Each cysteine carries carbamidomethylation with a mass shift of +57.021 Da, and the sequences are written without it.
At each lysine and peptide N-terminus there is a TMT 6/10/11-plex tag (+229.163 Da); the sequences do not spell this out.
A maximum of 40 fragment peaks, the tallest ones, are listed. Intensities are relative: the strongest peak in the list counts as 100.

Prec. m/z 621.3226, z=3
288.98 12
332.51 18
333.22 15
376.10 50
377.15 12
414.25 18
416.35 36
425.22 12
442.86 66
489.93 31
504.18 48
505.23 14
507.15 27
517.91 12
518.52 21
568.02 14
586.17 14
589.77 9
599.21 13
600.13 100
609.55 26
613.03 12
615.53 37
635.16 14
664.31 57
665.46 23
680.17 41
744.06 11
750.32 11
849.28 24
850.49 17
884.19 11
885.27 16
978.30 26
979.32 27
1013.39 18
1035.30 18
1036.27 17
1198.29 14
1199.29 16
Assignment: YGQATVEGYCQK
ID confidence: 0.99
Other possibilities: none found
Calculated monoisotopic mass: 1860.9446 Da | Error: +0.7 ppm | Bond coverage: 7 of 11 | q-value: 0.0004 | Protein's organism: Mus musculus | Neutral mass: 1860.946 Da | Stretches of unproven order: Y1-T5
Peak annotations:
288.98 12 ?
332.51 18 y(3)++
333.22 15 ?
376.10 50 y(1)
377.15 12 y(1) M+1
414.25 18 y(4)++
416.35 36 b(6)-H2O++
425.22 12 b(6)++
442.86 66 y(5)++
489.93 31 b(7)++
504.18 48 y(2)
505.23 14 y(2) M+1
507.15 27 y(6)++
517.91 12 ?
518.52 21 b(8)++
568.02 14 ?
586.17 14 ?
589.77 9 ?
599.21 13 ?
600.13 100 b(9)++
609.55 26 ?
613.03 12 ?
615.53 37 p-H2O+++
635.16 14 ?
664.31 57 y(3)
665.46 23 y(3) M+1
680.17 41 b(10)++
744.06 11 b(11)++
750.32 11 b(5)
849.28 24 b(6)
850.49 17 ?
884.19 11 y(5)
885.27 16 ?
978.30 26 b(7)
979.32 27 ?
1013.39 18 y(6)
1035.30 18 b(8)
1036.27 17 ?
1198.29 14 b(9)
1199.29 16 ?

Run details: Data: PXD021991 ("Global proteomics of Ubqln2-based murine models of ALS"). The study's record names Homo sapiens and Mus musculus. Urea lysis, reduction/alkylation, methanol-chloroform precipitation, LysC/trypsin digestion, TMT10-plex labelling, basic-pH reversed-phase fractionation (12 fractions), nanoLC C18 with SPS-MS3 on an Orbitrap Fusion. The sample: material: hippocampus; tmt channels: Ubqln2 knockout and wild type littermates mixed; method: TMT10-plex SPS-MS3, Orbitrap Fusion; fraction: 5. The digestion used trypsin. Tandem mass spectra were obtained by CID. Expect fragment mass errors of up to 0.5 m/z.